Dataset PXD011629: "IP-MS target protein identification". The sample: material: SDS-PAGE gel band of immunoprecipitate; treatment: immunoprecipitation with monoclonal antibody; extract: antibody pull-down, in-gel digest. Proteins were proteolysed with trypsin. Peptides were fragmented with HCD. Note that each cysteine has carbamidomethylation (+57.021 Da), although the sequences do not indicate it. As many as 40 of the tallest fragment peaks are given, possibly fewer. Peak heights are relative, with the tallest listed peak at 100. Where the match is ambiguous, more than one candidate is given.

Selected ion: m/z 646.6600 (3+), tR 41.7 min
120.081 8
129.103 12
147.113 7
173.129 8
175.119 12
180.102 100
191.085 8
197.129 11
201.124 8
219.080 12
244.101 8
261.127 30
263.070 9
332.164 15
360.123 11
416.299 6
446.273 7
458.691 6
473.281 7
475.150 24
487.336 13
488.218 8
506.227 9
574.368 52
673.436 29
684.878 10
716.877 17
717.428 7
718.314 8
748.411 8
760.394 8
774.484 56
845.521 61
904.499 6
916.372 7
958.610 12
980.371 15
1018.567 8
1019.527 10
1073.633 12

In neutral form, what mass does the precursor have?
1936.958 Da, found by subtracting 1.00728 from the m/z and multiplying the difference by 3.

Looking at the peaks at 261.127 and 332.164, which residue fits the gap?
A gap of 71.037 fits alanine (A), residue mass 71.037.

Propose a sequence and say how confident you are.
IM[Oxidation]ASSPDM[Oxidation]DLATVSALRK (prob. 99%)

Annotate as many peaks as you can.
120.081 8 none
129.103 12 y_1-18
147.113 7 y_1
173.129 8 internal TV-28
175.119 12 none
180.102 100 none
191.085 8 internal M[Oxidation]A-28
197.129 11 b_2-64
201.124 8 internal TV
219.080 12 internal M[Oxidation]A
244.101 8 none
261.127 30 b_2
263.070 9 internal DM[Oxidation]
332.164 15 b_3
360.123 11 internal PDM[Oxidation]
416.299 6 y_3
446.273 7 none
458.691 6 none
473.281 7 none
475.150 24 internal PDM[Oxidation]D
487.336 13 y_4
488.218 8 b_5-18
506.227 9 b_5
574.368 52 y_5
673.436 29 y_6
684.878 10 y_13-64(2+)
716.877 17 y_13(2+)
717.428 7 none
718.314 8 b_7
748.411 8 none
760.394 8 y_14(2+)
774.484 56 y_7
845.521 61 y_8
904.499 6 none
916.372 7 b_9-64
958.610 12 y_9
980.371 15 b_9
1018.567 8 none
1019.527 10 none
1073.633 12 y_10

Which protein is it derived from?
Pyrroline-5-carboxylate reductase 1, mitochondrial (PYCR1, P32322, Homo sapiens), residues 30 to 47.

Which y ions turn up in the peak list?
y1, y3, y4, y5, y6, y7, y8, y9, y10, y13 and y14.